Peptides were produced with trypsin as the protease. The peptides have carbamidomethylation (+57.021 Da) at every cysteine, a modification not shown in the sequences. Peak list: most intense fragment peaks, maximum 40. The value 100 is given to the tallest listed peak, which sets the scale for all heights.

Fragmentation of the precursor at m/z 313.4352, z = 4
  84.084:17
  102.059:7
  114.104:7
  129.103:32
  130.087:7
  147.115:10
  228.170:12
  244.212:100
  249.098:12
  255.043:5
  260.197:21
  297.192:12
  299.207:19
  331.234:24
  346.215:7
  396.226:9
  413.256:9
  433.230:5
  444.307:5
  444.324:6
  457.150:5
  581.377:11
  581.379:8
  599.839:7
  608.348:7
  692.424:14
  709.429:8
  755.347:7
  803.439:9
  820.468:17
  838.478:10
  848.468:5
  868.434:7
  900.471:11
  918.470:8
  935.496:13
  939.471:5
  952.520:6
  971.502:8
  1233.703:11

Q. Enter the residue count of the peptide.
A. 11 residues.

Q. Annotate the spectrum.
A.
147.115,y1 +K
260.197,y2 +L
331.234,y3 +A
444.324,y4 +I
581.377,y5 +H
709.429,y6 +Q
838.478,y7 +E
952.520,y8 +N
228.170,b2 +KV
299.207,b3 +A
413.256,b4 +N
129.103,y1-H2O
130.087,y1-NH3
820.468,y7-H2O
935.496,y8-NH3
396.226,b4-NH3

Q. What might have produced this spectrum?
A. KVANEQHIALK
Assignment confidence: 0.99

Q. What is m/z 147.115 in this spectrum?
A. Assignment for m/z 147.115: y1, i.e. the last residue (K), charge 1+.

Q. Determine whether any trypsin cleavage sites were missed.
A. Cleavage was missed after K1, for a total of 1.

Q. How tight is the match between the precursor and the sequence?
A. Since the calculated m/z is 313.4358, the error works out to -2.1 ppm.

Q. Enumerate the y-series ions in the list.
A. y1, y2, y3, y4, y5, y6, y7 and y8.